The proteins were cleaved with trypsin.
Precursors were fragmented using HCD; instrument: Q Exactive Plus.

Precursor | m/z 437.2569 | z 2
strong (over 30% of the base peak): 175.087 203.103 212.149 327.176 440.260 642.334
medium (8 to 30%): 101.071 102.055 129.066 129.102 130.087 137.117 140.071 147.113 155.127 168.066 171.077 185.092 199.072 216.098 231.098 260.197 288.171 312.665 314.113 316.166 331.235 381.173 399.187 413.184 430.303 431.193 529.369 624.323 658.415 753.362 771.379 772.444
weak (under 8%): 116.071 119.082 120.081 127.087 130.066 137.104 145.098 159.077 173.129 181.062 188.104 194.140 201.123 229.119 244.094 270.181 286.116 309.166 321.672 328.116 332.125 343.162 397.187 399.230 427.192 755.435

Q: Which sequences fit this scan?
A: {"TNEVVAIK": "99%"}

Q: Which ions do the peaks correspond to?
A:
imm E: 102.055
y(1)-H2O: 129.102
y(1)-NH3: 130.087
y(1): 147.113
a(2): 188.104
b(2)-NH3: 199.072
b(2): 216.098
y(2): 260.197
b(3)-NH3: 328.116
y(3): 331.235
y(4): 430.303
y(5): 529.369
y(6): 658.415
y(7)-NH3: 755.435

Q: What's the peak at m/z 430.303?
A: It is y(4) at m/z 430.303: the last 4 residues (VAIK), charge 1+.

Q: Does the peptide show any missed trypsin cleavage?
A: None present.

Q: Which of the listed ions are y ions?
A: y1, y2, y3, y4, y5 and y6.